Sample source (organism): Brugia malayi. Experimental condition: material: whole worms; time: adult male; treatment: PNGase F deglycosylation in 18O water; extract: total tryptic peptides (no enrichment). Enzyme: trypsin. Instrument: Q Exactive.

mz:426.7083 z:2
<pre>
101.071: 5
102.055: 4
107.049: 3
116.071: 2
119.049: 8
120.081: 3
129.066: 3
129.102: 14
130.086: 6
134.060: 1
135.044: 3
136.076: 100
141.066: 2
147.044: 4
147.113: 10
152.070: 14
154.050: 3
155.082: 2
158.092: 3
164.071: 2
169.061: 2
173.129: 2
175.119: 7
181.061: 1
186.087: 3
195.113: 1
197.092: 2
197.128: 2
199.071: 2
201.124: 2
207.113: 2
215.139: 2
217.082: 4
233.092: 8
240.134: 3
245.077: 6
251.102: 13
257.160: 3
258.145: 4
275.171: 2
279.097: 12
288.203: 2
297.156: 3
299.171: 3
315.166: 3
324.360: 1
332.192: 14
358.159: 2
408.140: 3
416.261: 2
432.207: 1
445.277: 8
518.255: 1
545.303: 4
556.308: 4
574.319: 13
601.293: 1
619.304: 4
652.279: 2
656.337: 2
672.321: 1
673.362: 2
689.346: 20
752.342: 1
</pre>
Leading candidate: YDELGQK, confident, 99%
Chemical formula: C37H57N9O14 | Theoretical neutral mass: 851.4025 Da | Precursor error: -0.5 ppm | Share of listed intensity explained: 70% | Bonds covered: 6 of 6 | Precursor neutral mass: 851.402 Da
Fragment matches: 147.113 y1, 275.171 y2, 332.192 y3, 445.277 y4, 574.319 y5, 689.346 y6, 279.097 b2, 408.140 b3, 129.102 y1-H2O, 130.086 y1-NH3, 257.160 y2-H2O, 258.145 y2-NH3, 315.166 y3-NH3, 556.308 y5-H2O, 672.321 y6-NH3, 251.102 a2, 158.092 int GQ-CO, 186.087 int GQ, 217.082 int DE-CO, 245.077 int DE, 299.171 int LGQ, 358.159 int DEL, 101.071 immonium Q, 102.055 immonium E, 136.076 immonium Y